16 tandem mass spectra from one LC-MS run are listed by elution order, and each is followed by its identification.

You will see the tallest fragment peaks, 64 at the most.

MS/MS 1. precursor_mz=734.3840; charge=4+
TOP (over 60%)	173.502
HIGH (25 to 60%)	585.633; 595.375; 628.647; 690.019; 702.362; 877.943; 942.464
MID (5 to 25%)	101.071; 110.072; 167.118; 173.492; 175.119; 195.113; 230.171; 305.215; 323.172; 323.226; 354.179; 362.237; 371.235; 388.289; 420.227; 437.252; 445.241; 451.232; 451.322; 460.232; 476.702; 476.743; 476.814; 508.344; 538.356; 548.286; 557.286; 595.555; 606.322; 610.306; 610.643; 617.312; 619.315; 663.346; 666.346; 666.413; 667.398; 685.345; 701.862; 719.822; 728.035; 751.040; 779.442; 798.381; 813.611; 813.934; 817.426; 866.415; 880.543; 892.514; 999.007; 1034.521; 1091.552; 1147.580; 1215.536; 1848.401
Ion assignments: 451.322 -> y1+ +K(tmtpro), 508.344 -> y2+ +G, 595.375 -> y3+ +S, 666.413 -> y4+ +A, 877.943 -> b12++, 585.633 -> b12+++, 942.464 -> b13++ +E, 628.647 -> b13+++, 999.007 -> b14++ +I, 666.346 -> b14+++, 1034.521 -> b15++ +A, 690.019 -> b15+++, 1091.552 -> b16++ +N, 728.035 -> b16+++, 101.071 -> immonium Q, 110.072 -> immonium H, 305.215 -> tag ion
Interpretation: (tmtpro)-RHAEQERDELADEIANSASGK(tmtpro) [0.99]
Modified residues: a TMTpro tag on the N-terminus and a TMTpro tag on K21
Elemental formula: C109[13C]14H202N34[15N]4O44
Theoretical neutral mass: 2933.5088 Da
Explained intensity: 36%
Cleavages seen: 9 of 20
Measured neutral mass: 2933.507 Da
Residues the ladder does not order: R1-D12

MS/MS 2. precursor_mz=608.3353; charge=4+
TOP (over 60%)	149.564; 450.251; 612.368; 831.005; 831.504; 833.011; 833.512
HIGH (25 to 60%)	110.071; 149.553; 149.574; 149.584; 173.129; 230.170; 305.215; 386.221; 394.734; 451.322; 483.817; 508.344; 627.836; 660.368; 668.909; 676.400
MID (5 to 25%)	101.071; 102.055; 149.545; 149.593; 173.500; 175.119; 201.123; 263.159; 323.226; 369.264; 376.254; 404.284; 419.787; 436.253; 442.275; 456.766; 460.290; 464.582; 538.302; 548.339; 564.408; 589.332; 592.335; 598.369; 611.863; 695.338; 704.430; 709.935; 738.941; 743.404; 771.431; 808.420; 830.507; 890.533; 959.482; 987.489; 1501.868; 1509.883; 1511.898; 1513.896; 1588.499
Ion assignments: 175.119 -> y1+ +R, 460.290 -> y4+ +LTA, 589.332 -> y5+ +E, 660.368 -> y6+ +A, 369.264 -> b1++ +(tmtpro)-K(tmtpro), 419.787 -> b2++ +T, 483.817 -> b3++ +Q, 548.339 -> b4++ +E, 612.368 -> b5++ +Q, 668.909 -> b6++ +L, 704.430 -> b7++ +A, 442.275 -> y4-H2O+, 743.404 -> y7-CH4SO+, 959.482 -> y9-CH4SO+, 738.941 -> b8-H2O++, 592.335 -> parent-CH4SO++++, 101.071 -> immonium Q, 102.055 -> immonium E, 305.215 -> tag ion
Interpretation: (tmtpro)-K(tmtpro)TQEQLASEM(ox)AELTAR [0.99]
Modified residues: a TMTpro tag on the N-terminus, a TMTpro tag on K1 and oxidation on M10
Elemental formula: C90[13C]14H178N24[15N]4O35S
Theoretical neutral mass: 2429.3081 Da
Explained intensity: 26%
Cleavages seen: 11 of 15
Measured neutral mass: 2429.312 Da
Residues the ladder does not order: S8-M10, L13-A15

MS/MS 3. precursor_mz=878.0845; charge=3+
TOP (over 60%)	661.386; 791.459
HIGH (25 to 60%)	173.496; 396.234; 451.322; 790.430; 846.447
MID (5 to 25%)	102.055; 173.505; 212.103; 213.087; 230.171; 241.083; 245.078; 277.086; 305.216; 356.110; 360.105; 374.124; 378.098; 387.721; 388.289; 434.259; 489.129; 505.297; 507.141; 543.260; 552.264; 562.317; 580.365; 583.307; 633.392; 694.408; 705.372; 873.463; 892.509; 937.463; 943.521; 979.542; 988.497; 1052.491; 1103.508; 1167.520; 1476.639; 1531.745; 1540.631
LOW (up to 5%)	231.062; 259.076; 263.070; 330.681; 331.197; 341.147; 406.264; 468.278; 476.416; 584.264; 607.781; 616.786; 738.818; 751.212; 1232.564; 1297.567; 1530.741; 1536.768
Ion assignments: 451.322 -> y1+ +K(tmtpro), 580.365 -> y2+ +E, 694.408 -> y3+ +N, 791.459 -> y4+ +P, 396.234 -> y4++, 892.509 -> y5+ +T, 979.542 -> y6+ +S, 434.259 -> b1+ +(tmtpro)-E, 505.297 -> b2+ +A, 562.317 -> b3+ +G, 661.386 -> b4+ +V, 790.430 -> b5+ +E, 937.463 -> b6+ +M(ox), 1052.491 -> b7+ +D, 1167.520 -> b8+ +D, 1540.631 -> b11+ +EED, 387.721 -> y4-NH3++, 873.463 -> b6-CH4SO+, 988.497 -> b7-CH4SO+, 1232.564 -> b9-CH4SO+, 1476.639 -> b11-CH4SO+, 406.264 -> a1+, 633.392 -> a4+, 212.103 -> internal PN, 231.062 -> internal DD, 245.078 -> internal DE, 259.076 -> internal EM(ox)-H2O, 263.070 -> internal M(ox)D, 277.086 -> internal EM(ox), 341.147 -> internal PNE, 356.110 -> internal DEE-H2O, 360.105 -> internal DDE, 374.124 -> internal DEE, 378.098 -> internal M(ox)DD, 507.141 -> internal EM(ox)DD, 102.055 -> immonium E, 305.216 -> tag ion
Interpretation: (tmtpro)-EAGVEM(ox)DDEEDLSTPNEK(tmtpro) [0.99]
Modified residues: a TMTpro tag on the N-terminus, oxidation on M6 and a TMTpro tag on K18
Elemental formula: C96[13C]14H176N22[15N]4O45S
Theoretical neutral mass: 2631.2355 Da
Explained intensity: 74%
Cleavages seen: 15 of 17
Measured neutral mass: 2631.232 Da
Residues the ladder does not order: E9-D11

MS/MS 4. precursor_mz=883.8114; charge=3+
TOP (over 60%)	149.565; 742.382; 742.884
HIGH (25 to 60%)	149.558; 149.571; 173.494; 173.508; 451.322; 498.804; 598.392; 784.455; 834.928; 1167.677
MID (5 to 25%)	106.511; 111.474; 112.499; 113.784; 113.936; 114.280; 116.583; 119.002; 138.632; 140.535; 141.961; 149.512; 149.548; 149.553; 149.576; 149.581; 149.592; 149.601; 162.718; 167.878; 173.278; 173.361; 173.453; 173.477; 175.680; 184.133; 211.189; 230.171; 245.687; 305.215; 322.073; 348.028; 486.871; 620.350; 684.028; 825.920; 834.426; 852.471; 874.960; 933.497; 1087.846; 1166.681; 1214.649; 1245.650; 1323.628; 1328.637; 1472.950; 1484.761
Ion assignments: 451.322 -> y1+ +K(tmtpro), 598.392 -> y2+ +F, 784.455 -> y4+ +GE, 1166.681 -> y8+, 498.804 -> b4++, 620.350 -> b6++ +EN, 742.382 -> b8++ +ED, 834.426 -> b10++ +PS, 933.497 -> b12++ +VV, 825.920 -> b10-NH3++, 874.960 -> b11-H2O++, 305.215 -> tag ion, 742.884 -> b8++ M+1, 834.928 -> b10++ M+1
Interpretation: (tmtpro)-GK(tmtpro)SDENEDPSVVGEFK(tmtpro) [0.90]
Modified residues: a TMTpro tag on the N-terminus, a TMTpro tag on K2 and a TMTpro tag on K16
Elemental formula: C97[13C]21H188N22[15N]6O39
Theoretical neutral mass: 2648.4115 Da
Explained intensity: 42%
Cleavages seen: 7 of 15
Measured neutral mass: 2648.412 Da
Residues the ladder does not order: G1-D4, E5-N6, E7-D8, P9-S10, G13-E14

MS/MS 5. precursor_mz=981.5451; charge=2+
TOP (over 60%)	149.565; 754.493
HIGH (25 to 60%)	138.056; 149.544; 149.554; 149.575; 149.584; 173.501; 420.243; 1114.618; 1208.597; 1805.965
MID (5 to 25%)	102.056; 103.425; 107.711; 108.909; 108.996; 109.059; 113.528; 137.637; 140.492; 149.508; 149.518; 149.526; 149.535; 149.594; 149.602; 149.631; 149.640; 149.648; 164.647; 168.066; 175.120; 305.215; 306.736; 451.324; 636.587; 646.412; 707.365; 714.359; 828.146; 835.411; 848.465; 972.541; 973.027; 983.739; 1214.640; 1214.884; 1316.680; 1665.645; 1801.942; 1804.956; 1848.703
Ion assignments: 451.324 -> y1+ +K(tmtpro), 754.493 -> y3+ +FR, 1114.618 -> y7+, 1316.680 -> y9+ +SD, 420.243 -> b1+ +(tmtpro)-D, 646.412 -> b3+ +II, 848.465 -> b5+ +SD, 1208.597 -> b9+, 972.541 -> parent-H2O++, 973.027 -> parent-NH3++, 305.215 -> tag ion
Interpretation: (tmtpro)-DIISDTSGDFRK(tmtpro) [0.90]
Modified residues: a TMTpro tag on the N-terminus and a TMTpro tag on K12
Elemental formula: C73[13C]14H142N18[15N]4O28
Theoretical neutral mass: 1961.0715 Da
Explained intensity: 27%
Cleavages seen: 5 of 11
Measured neutral mass: 1961.076 Da
Residues the ladder does not order: S4-D5, T6-D9, F10-R11

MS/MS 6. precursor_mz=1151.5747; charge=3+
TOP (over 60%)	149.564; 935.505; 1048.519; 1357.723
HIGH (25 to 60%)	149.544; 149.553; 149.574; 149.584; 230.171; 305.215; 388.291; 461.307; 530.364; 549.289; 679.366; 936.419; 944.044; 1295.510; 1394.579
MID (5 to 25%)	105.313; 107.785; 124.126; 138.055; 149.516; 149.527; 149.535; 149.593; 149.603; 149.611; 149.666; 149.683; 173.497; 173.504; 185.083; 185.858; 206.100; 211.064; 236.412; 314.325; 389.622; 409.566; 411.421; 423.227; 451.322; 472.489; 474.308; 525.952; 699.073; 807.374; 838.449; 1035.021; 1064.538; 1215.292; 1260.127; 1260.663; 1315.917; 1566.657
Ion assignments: 451.322 -> y1+ +K(tmtpro), 838.449 -> y4+ +EEE, 935.505 -> y5+ +P, 1064.538 -> y6+ +E, 1260.663 -> y8+ +PV, 1357.723 -> y9+ +P, 679.366 -> y9++, 944.044 -> y11++ +PK(tmtpro), 549.289 -> b2+ +(tmtpro)-ED, 807.374 -> b4+ +EE, 936.419 -> b5+ +E, 1295.510 -> b8+ +EDD, 1394.579 -> b9+ +V, 1566.657 -> b11+ +AT, 1048.519 -> b13++ +PK(tmtpro), 423.227 -> internal PPVE, 530.364 -> internal PK(tmtpro), 305.215 -> tag ion
Interpretation: (tmtpro)-EDEEEEDDVATPK(tmtpro)PPVEPEEEK(tmtpro) [0.90]
Modified residues: a TMTpro tag on the N-terminus, a TMTpro tag on K13 and a TMTpro tag on K22
Elemental formula: C130[13C]21H237N27[15N]6O57
Theoretical neutral mass: 3451.7188 Da
Explained intensity: 48%
Cleavages seen: 12 of 21
Measured neutral mass: 3451.702 Da
Residues the ladder does not order: E1-D2, E6-D8, A10-T11, P12-K13, P15-V16

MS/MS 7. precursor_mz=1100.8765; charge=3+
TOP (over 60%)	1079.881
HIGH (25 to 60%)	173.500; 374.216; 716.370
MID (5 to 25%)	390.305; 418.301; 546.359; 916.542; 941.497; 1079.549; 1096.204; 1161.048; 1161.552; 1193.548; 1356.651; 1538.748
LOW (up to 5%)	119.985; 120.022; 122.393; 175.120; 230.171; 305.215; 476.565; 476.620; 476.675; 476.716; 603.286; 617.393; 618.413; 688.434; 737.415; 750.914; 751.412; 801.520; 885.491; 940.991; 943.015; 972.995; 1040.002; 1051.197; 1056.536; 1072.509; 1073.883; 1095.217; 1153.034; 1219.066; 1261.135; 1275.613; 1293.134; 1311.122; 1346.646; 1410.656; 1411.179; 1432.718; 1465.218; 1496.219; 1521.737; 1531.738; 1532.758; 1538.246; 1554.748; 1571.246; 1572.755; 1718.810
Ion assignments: 175.120 -> y1+ +R, 374.216 -> y4+ +AAG, 603.286 -> y7+ +GGD, 716.370 -> y8+ +L, 1356.651 -> y15+, 418.301 -> b1+ +(tmtpro)-L, 546.359 -> b2+ +Q, 617.393 -> b3+ +A, 688.434 -> b4+ +A, 801.520 -> b5+ +L, 916.542 -> b6+ +D, 750.914 -> b12++, 972.995 -> b16++, 1293.134 -> b23++, 1554.748 -> b30-H2O++, 390.305 -> a1+, 1079.549 -> parent-CH4SO+++, 1095.217 -> parent-NH3+++, 305.215 -> tag ion, 751.412 -> b12++ M+1
Interpretation: (tmtpro)-LQAALDNEAGGRPAM(ox)EPGNGSLDLGGDAAGR [0.90]
Modified residues: a TMTpro tag on the N-terminus and oxidation on M15
Elemental formula: C129[13C]7H223N41[15N]2O50S
Theoretical neutral mass: 3299.6125 Da
Explained intensity: 35%
Cleavages seen: 12 of 30
Measured neutral mass: 3299.608 Da
Residues the ladder does not order: N7-R12, P13-E16, P17-D23, G25-D27, A28-G30

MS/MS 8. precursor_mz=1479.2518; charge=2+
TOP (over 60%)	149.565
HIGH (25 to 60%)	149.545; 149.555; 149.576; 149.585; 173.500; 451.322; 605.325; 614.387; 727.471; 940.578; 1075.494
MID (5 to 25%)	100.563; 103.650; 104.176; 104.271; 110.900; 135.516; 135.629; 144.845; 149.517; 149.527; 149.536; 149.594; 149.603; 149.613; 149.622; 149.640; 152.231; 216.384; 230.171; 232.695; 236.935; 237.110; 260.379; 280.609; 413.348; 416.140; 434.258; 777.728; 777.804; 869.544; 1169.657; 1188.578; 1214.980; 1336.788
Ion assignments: 451.322 -> y1+ +K(tmtpro), 614.387 -> y2+ +Y, 727.471 -> y3+ +L, 869.544 -> y5+ +AA, 940.578 -> y6+ +A, 434.258 -> b1+ +(tmtpro)-E, 605.325 -> b3+ +GN, 1075.494 -> b7+, 1188.578 -> b8+ +I
Interpretation: (tmtpro)-EGNPEEDITADQTNAQAAALYK(tmtpro) [0.90]
Modified residues: a TMTpro tag on the N-terminus and a TMTpro tag on K22
Elemental formula: C114[13C]14H203N29[15N]4O46
Theoretical neutral mass: 2956.4911 Da
Explained intensity: 28%
Cleavages seen: 9 of 21
Measured neutral mass: 2956.489 Da
Residues the ladder does not order: G2-N3, P4-D7, T9-Q16

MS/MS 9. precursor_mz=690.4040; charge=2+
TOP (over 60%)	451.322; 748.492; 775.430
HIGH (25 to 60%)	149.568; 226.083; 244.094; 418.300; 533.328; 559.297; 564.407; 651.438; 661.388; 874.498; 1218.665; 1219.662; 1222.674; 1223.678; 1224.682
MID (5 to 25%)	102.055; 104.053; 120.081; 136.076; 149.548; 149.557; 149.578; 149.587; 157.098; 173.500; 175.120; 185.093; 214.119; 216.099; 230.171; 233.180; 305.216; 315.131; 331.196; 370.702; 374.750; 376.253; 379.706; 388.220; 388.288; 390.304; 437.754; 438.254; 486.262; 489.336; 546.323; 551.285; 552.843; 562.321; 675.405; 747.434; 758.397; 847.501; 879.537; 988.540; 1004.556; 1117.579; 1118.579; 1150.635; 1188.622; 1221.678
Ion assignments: 175.120 -> y1+ +R, 1004.556 -> y9+, 376.253 -> b1+ +(tmtpro)-A, 562.321 -> b3+ +GE, 675.405 -> b4+ +L, 102.055 -> immonium E, 120.081 -> immonium F, 305.216 -> tag ion
Interpretation: (tmtpro)-AGELIGNFVR [0.90]
Modified residues: a TMTpro tag on the N-terminus
Elemental formula: C56[13C]7H103N15[15N]2O17
Theoretical neutral mass: 1378.7893 Da
Explained intensity: 7%
Cleavages seen: 4 of 9
Measured neutral mass: 1378.793 Da
Residues the ladder does not order: G2-E3, I5-V9
Probable second peptide in the scan: (tmtpro)-LDQNVNEAMPSLK(tmtpro) (3+), giving 451.322 -> y1+, 533.328 -> b2+, 564.407 -> y2+, 651.438 -> y3+, 661.388 -> b3+, 748.492 -> y4+, 775.430 -> b4+, 874.498 -> b5+, 879.537 -> y5+, 988.540 -> b6+, 1117.579 -> b7+, 1188.622 -> b8+

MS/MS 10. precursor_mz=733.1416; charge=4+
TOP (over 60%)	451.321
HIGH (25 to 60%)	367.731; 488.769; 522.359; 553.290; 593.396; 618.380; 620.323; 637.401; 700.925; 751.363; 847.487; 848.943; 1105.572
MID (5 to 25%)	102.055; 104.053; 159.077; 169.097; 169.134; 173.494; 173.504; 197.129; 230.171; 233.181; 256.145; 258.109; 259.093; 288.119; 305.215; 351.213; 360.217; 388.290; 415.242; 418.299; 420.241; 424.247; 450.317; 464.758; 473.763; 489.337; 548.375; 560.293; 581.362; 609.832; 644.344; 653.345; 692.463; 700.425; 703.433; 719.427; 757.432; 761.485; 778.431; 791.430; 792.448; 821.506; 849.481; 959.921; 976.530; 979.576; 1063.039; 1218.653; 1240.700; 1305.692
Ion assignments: 451.321 -> y1+ +K(tmtpro), 637.401 -> y2+ +W, 367.731 -> y3++ +P, 420.241 -> b1+ +(tmtpro)-D, 620.323 -> b3+ +AE, 751.363 -> b4+ +M, 791.430 -> b9++, 848.943 -> b10++ +D, 1063.039 -> b14++, 778.431 -> internal TEK(tmtpro)D, 102.055 -> immonium E, 104.053 -> immonium M, 305.215 -> tag ion
Interpretation: (tmtpro)-DAEMPATEK(tmtpro)DLAEDAPWK(tmtpro) [0.99]
Modified residues: a TMTpro tag on the N-terminus, a TMTpro tag on K9 and a TMTpro tag on K18
Elemental formula: C111[13C]21H208N24[15N]6O41S
Theoretical neutral mass: 2928.5361 Da
Explained intensity: 31%
Cleavages seen: 9 of 17
Measured neutral mass: 2928.537 Da
Residues the ladder does not order: A2-E3, P5-K9, L11-D14
Probable second peptide in the scan: (tmtpro)-LAETQEEISAEVAAK(tmtpro) (3+), giving 489.337 -> b2+, 522.359 -> y2+, 593.396 -> y3+, 618.380 -> b3+, 692.463 -> y4+, 719.427 -> b4+, 821.506 -> y5+, 847.487 -> b5+, 976.530 -> b6+, 979.576 -> y7+, 1105.572 -> b7+, 1218.653 -> b8+, 1305.692 -> b9+

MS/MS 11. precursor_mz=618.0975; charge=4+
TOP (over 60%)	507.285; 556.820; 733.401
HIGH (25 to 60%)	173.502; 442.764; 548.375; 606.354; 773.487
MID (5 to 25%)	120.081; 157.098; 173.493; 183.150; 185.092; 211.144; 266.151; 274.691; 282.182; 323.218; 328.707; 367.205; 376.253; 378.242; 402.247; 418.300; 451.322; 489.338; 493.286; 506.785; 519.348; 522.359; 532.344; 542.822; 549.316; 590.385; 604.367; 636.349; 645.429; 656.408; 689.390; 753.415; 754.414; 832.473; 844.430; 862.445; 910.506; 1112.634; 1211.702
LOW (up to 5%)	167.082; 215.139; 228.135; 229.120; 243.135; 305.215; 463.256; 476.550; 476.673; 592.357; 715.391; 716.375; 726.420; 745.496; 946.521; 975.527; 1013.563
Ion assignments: 402.247 -> y4+, 549.316 -> y5+ +F, 636.349 -> y6+ +S, 733.401 -> y7+ +P, 367.205 -> y7++, 862.445 -> y8+ +E, 975.527 -> y9+ +I, 519.348 -> b2+ +(tmtpro)-TL, 656.408 -> b3+ +H, 328.707 -> b3++, 378.242 -> b4++ +V, 442.764 -> b5++ +E, 1013.563 -> b6+ +E, 507.285 -> b6++, 1112.634 -> b7+ +V, 556.820 -> b7++, 1211.702 -> b8+ +V, 606.354 -> b8++, 715.391 -> y7-H2O+, 716.375 -> y7-NH3+, 844.430 -> y8-H2O+, 689.390 -> b10-H2O++, 157.098 -> internal PS-CO, 167.082 -> internal PS-H2O, 185.092 -> internal PS, 215.139 -> internal IE-CO, 228.135 -> internal GLG, 229.120 -> internal VE, 243.135 -> internal IE, 120.081 -> immonium F, 305.215 -> tag ion
Interpretation: (tmtpro)-TLHVEEVVPSVIEPSFGLGR [0.99]
Modified residues: a TMTpro tag on the N-terminus
Elemental formula: C106[13C]7H182N26[15N]2O33
Theoretical neutral mass: 2468.3600 Da
Explained intensity: 59%
Cleavages seen: 13 of 19
Measured neutral mass: 2468.361 Da
Residues the ladder does not order: T1-L2, P9-V11, G17-R20

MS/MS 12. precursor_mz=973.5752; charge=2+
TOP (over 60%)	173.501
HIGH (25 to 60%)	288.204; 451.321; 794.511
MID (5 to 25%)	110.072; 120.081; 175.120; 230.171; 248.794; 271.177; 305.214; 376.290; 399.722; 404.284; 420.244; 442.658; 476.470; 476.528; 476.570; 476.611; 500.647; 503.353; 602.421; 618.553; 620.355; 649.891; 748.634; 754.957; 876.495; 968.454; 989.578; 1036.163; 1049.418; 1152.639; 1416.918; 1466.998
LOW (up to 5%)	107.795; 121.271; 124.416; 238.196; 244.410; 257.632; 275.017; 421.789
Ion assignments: 451.321 -> y1+ +K(tmtpro), 794.511 -> y4+ +PFV, 404.284 -> b1+ +(tmtpro)-V, 503.353 -> b2+ +V, 602.421 -> b3+ +V, 876.495 -> b5+ +C(cam)N, 989.578 -> b6+ +L, 1152.639 -> b7+ +Y, 376.290 -> a1+, 120.081 -> immonium F, 305.214 -> tag ion
Interpretation: (tmtpro)-VVVC(cam)NLYPFVK(tmtpro) [0.99]
Modified residues: a TMTpro tag on the N-terminus, carbamidomethylation on C4 and a TMTpro tag on K11
Elemental formula: C80[13C]14H150N16[15N]4O21S
Theoretical neutral mass: 1945.1356 Da
Explained intensity: 38%
Cleavages seen: 7 of 10
Measured neutral mass: 1945.136 Da
Residues the ladder does not order: C4-N5, P8-V10

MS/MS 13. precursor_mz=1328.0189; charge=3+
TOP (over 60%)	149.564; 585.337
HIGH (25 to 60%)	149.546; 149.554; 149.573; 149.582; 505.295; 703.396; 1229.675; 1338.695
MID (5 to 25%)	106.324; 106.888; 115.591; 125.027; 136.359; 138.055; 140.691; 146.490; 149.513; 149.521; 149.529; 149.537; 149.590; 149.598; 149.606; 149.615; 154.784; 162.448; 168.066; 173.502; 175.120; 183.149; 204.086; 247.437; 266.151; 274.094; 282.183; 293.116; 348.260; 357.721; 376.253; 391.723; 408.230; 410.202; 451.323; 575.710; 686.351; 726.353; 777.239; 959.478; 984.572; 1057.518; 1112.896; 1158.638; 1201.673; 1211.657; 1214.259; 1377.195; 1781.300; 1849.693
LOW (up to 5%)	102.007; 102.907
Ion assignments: 175.120 -> y1+ +R, 585.337 -> y5+, 1057.518 -> y9+, 1338.695 -> y12+ +PLA, 1377.195 -> y27++, 376.253 -> b1+ +(tmtpro)-A, 505.295 -> b2+ +E, 703.396 -> b4+ +PT, 984.572 -> b7+ +PLA, 1158.638 -> b9+ +SS, 1229.675 -> b10+ +A, 1211.657 -> b10-H2O+, 348.260 -> a1+, 1201.673 -> a10+, 266.151 -> internal APP, 282.183 -> internal PLA, 410.202 -> internal PPAGS
Interpretation: (tmtpro)-AEPTPLASSAPPAGSLYSSPVNSSAPLAEDIDPELAR [0.90]
Modified residues: a TMTpro tag on the N-terminus
Elemental formula: C168[13C]7H278N42[15N]2O61
Theoretical neutral mass: 3981.0180 Da
Explained intensity: 42%
Cleavages seen: 10 of 36
Measured neutral mass: 3981.035 Da
Residues the ladder does not order: P3-T4, P5-A7, P11-A25, P26-A28, E29-D32, P33-A36

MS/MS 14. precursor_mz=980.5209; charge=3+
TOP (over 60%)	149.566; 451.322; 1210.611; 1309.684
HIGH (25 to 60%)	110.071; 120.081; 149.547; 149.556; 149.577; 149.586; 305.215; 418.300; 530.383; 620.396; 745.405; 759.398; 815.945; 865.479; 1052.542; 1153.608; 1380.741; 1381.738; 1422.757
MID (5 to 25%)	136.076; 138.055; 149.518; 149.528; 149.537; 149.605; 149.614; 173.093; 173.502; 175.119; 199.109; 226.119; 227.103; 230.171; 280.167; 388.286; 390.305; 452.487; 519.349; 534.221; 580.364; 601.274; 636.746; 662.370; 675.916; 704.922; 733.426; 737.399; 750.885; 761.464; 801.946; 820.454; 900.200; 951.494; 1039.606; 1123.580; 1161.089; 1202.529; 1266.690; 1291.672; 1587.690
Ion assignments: 175.119 -> y1+ +R, 733.426 -> y7+, 820.454 -> y8+ +S, 951.494 -> y9+ +M, 1052.542 -> y10+ +T, 1123.580 -> y11+ +A, 1210.611 -> y12+ +S, 1309.684 -> y13+ +V, 1422.757 -> y14+ +L, 418.300 -> b1+ +(tmtpro)-L, 519.349 -> b2+ +T, 620.396 -> b3+ +T, 1153.608 -> b8+, 1266.690 -> b9+ +L, 1380.741 -> b10+ +N, 759.398 -> b11++ +H, 815.945 -> b12++ +L, 865.479 -> b13++ +V, 280.167 -> y5-H2O++, 1291.672 -> y13-H2O+, 750.885 -> b11-NH3++, 390.305 -> a1+, 173.093 -> internal AT, 199.109 -> internal TP, 534.221 -> internal PTYGD, 110.071 -> immonium H, 136.076 -> immonium Y, 305.215 -> tag ion, 1381.738 -> b10+ M+1
Interpretation: (tmtpro)-LTTPTYGDLNHLVSATMSGVTTSLR [0.99]
Modified residues: a TMTpro tag on the N-terminus
Elemental formula: C121[13C]7H212N32[15N]2O42S
Theoretical neutral mass: 2938.5395 Da
Explained intensity: 49%
Cleavages seen: 15 of 24
Measured neutral mass: 2938.541 Da
Residues the ladder does not order: P4-D8, G19-L24

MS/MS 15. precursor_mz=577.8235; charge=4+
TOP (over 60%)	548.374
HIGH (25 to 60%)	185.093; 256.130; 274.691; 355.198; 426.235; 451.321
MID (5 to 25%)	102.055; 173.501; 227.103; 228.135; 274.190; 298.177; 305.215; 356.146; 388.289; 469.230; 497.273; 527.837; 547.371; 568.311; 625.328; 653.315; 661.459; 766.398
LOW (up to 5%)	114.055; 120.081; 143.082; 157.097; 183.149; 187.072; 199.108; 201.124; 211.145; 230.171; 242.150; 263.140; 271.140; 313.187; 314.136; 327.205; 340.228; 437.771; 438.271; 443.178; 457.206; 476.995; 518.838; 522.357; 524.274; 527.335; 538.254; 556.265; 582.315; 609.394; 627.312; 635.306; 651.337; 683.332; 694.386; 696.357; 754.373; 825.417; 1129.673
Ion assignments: 451.321 -> y1+ +K(tmtpro), 548.374 -> y2+ +P, 274.691 -> y2++, 661.459 -> y3+ +L, 1129.673 -> y7+, 114.055 -> b1+ +(ac)-A, 185.093 -> b2+ +A, 256.130 -> b3+ +A, 355.198 -> b4+ +V, 426.235 -> b5+ +A, 497.273 -> b6+ +A, 568.311 -> b7+ +A, 625.328 -> b8+ +G, 157.097 -> a2+, 228.135 -> a3+, 327.205 -> a4+, 143.082 -> internal AA, 183.149 -> internal PL-CO, 187.072 -> internal GE, 199.108 -> internal EP-CO, 201.124 -> internal LS, 211.145 -> internal PL, 227.103 -> internal EP, 242.150 -> internal AAV, 271.140 -> internal AAAG, 298.177 -> internal PLS, 313.187 -> internal AAVA, 314.136 -> internal SPE, 356.146 -> internal PEE, 443.178 -> internal SPEE, 469.230 -> internal PEEL, 524.274 -> internal PLSPE, 582.315 -> internal PEELL, 653.315 -> internal PLSPEE, 102.055 -> immonium E, 305.215 -> tag ion
Interpretation: (ac)-AAAVAAAGAGEPLSPEELLPK(tmtpro) [0.99]
Modified residues: acetylation on the N-terminus and a TMTpro tag on K21
Elemental formula: C97[13C]7H171N23[15N]2O33
Theoretical neutral mass: 2307.2647 Da
Explained intensity: 80%
Cleavages seen: 12 of 20
Measured neutral mass: 2307.265 Da
Residues the ladder does not order: A9-S14, P15-L18

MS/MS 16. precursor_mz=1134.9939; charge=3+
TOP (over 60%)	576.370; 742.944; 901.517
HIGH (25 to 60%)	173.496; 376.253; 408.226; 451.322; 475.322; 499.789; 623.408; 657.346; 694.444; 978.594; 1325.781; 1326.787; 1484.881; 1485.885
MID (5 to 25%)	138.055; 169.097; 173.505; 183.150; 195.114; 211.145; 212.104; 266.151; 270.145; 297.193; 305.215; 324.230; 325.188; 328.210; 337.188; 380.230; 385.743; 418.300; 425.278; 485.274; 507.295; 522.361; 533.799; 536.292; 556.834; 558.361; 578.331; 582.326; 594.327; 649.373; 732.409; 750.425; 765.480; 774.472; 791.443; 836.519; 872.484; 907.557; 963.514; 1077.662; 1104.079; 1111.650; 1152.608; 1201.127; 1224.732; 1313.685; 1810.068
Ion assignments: 451.322 -> y1+ +K(tmtpro), 522.361 -> y2+ +A, 623.408 -> y3+ +T, 694.444 -> y4+ +A, 765.480 -> y5+ +A, 836.519 -> y6+ +A, 907.557 -> y7+ +A, 978.594 -> y8+ +A, 1077.662 -> y9+ +V, 1484.881 -> y14+, 742.944 -> y14++, 376.253 -> b1+ +(tmtpro)-A, 475.322 -> b2+ +V, 576.370 -> b3+ +T, 901.517 -> b6+ +PPM, 1111.650 -> b8+ +PL, 1224.732 -> b9+ +L, 1325.781 -> b10+ +T, 558.361 -> b3-H2O+, 169.097 -> internal PA, 183.150 -> internal PL-CO, 195.114 -> internal PP, 211.145 -> internal PL, 212.104 -> internal PGG, 266.151 -> internal PPA, 270.145 -> internal TPA, 324.230 -> internal PLL, 325.188 -> internal PGGL, 337.188 -> internal PPAA, 408.226 -> internal PPAAA, 425.278 -> internal PLLT, 507.295 -> internal PPAAAV, 536.292 -> internal PPMPL, 649.373 -> internal PPMPLL, 305.215 -> tag ion, 1326.787 -> b10+ M+1, 1485.885 -> y14+ M+1
Interpretation: (tmtpro)-AVTPPMPLLTPATPGGLPPAAAVAAAAATAK(tmtpro) [0.99]
Modified residues: a TMTpro tag on the N-terminus and a TMTpro tag on K31
Elemental formula: C143[13C]14H262N34[15N]4O42S
Theoretical neutral mass: 3401.9606 Da
Explained intensity: 70%
Cleavages seen: 17 of 30
Measured neutral mass: 3401.960 Da
Residues the ladder does not order: P4-M6, P7-L8, P11-L17, P18-A22

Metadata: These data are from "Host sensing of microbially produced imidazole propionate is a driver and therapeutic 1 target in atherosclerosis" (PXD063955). The sample was obtained from Mus musculus. Peptides were generated by digestion with trypsin. Acquisition: HCD on Orbitrap Fusion.